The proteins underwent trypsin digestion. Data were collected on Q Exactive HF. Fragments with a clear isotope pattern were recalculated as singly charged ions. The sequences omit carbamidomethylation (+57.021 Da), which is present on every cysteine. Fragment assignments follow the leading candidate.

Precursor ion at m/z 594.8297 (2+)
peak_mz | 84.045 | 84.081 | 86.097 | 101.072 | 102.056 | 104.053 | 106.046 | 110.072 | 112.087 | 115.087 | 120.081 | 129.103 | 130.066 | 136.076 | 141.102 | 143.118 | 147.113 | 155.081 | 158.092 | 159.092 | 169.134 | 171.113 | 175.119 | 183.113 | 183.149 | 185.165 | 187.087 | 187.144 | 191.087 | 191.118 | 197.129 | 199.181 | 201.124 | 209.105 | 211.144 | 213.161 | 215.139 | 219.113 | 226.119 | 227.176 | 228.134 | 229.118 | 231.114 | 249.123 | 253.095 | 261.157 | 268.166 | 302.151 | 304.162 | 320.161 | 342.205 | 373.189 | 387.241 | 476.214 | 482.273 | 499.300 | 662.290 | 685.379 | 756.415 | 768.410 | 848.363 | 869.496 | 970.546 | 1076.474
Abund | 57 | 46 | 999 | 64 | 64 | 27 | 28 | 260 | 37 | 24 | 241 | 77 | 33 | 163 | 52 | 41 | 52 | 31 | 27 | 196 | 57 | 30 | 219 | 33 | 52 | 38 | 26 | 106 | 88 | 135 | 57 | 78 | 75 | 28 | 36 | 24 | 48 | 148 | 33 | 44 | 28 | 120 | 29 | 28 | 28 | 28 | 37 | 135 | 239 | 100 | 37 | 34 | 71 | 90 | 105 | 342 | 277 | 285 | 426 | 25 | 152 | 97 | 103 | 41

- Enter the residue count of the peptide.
  Residue count: 10.

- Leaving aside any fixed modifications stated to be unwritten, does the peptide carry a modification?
  None.

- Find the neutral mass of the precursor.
  1187.645 Da, obtained as 2 × (m/z − 1.00728).

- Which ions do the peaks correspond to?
  m/z 175.119: y1 +R
m/z 499.300: y4 +PIN
m/z 685.379: y5 +W
m/z 756.415: y6 +A
m/z 869.496: y7 +I
m/z 970.546: y8 +T
m/z 219.113: b2 +AF
m/z 320.161: b3 +T
m/z 158.092: y1-NH3
m/z 482.273: y4-NH3
m/z 302.151: b3-H2O
m/z 191.118: a2
m/z 183.149: internal-PI-CO
m/z 187.144: internal-TI-CO
m/z 197.129: internal-TI-H2O
m/z 211.144: internal-PI
m/z 215.139: internal-TI
m/z 228.134: internal-IN
m/z 231.114: internal-FT-H2O
m/z 249.123: internal-FT
m/z 86.097: L/I immonium
m/z 112.087: R-NH3 immonium
m/z 120.081: F immonium
m/z 159.092: W immonium

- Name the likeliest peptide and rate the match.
  AFTIAWPINR - 0.99

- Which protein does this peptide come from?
  Signal peptidase I (lepB1, A0ABY3YYB4), residues 213 to 222.

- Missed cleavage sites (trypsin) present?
  Missed sites: 0.